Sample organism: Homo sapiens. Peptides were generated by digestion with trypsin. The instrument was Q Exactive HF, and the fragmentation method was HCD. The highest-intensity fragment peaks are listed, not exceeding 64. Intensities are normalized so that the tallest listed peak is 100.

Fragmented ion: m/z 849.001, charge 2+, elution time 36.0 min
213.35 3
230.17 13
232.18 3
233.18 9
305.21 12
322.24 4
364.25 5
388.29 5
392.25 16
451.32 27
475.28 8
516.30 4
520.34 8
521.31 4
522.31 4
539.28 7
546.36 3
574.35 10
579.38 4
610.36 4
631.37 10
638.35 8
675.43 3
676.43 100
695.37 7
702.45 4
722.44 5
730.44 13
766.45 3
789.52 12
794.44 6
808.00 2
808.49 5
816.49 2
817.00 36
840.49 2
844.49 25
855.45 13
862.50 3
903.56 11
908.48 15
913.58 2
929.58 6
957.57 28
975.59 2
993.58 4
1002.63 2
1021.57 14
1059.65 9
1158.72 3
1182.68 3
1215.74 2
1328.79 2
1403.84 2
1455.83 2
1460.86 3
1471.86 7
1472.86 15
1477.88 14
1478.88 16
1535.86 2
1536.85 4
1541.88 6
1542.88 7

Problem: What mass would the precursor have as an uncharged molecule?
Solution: Applying (m/z − 1.00728) × 2 yields 1695.987 Da.

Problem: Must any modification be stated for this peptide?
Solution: Yes, the peptide bears a TMTpro tag on the N-terminus, oxidation on M2 and a TMTpro tag on K10.

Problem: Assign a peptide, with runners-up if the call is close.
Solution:
- [TMTpro]-SM[Oxidation]VGVNLPQK[TMTpro] | 0.99

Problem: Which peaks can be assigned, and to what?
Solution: 451.32 = y1 | 579.38 = y2 | 676.43 = y3 | 789.52 = y4 | 903.56 = y5 | 1002.63 = y6 | 1059.65 = y7 | 1158.72 = y8 | 392.25 = b1 | 539.28 = b2 | 638.35 = b3 | 695.37 = b4 | 794.44 = b5 | 908.48 = b6 | 1021.57 = b7 | 475.28 = b2-64 | 574.35 = b3-64 | 631.37 = b4-64 | 730.44 = b5-64 | 844.49 = b6-64 | 957.57 = b7-64 | 1182.68 = b9-64 | 364.25 = a1 | 610.36 = a3 | 766.45 = a5 | 993.58 = a7 | 817.00 = prec-64^2 | 840.49 = prec-17^2 | 305.21 = tag ion

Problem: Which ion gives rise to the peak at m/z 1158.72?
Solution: m/z 1158.72 is y8: the last 8 residues (VGVNLPQK), charge 1+.